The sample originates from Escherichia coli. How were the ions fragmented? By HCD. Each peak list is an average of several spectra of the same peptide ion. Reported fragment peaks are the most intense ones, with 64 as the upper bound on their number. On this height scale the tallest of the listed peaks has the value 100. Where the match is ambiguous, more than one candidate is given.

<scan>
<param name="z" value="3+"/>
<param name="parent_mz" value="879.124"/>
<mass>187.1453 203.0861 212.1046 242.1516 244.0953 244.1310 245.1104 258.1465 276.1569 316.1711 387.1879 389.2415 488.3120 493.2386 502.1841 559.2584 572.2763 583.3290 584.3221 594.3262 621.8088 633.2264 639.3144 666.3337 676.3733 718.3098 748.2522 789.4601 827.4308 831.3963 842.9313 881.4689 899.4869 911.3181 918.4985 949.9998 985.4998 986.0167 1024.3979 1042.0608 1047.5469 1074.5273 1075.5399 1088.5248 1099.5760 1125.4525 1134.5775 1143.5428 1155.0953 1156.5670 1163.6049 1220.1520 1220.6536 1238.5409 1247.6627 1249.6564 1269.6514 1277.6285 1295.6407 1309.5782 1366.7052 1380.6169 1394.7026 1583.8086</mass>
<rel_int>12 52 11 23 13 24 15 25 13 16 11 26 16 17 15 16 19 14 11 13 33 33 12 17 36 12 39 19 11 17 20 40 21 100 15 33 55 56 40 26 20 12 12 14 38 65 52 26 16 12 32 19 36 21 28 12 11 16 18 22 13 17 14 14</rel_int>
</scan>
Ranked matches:
* AM(ox)LQDIATLTGGTVISEEIGMVLEK, probability 90%
Chemical formula: C113H195N27O40S2; Matched intensity: 16%; Residues the ladder does not order: A1-V14, G20-M21, E24-K25
Fragment matches: y(2)-H2O = 258.1465 | y(2) = 276.1569 | y(3) = 389.2415 | y(4) = 488.3120 | y(6) = 676.3733 | y(7) = 789.4601 | y(8) = 918.4985 | y(9) = 1047.5469 | y(10) = 1134.5775 | y(11) = 1247.6627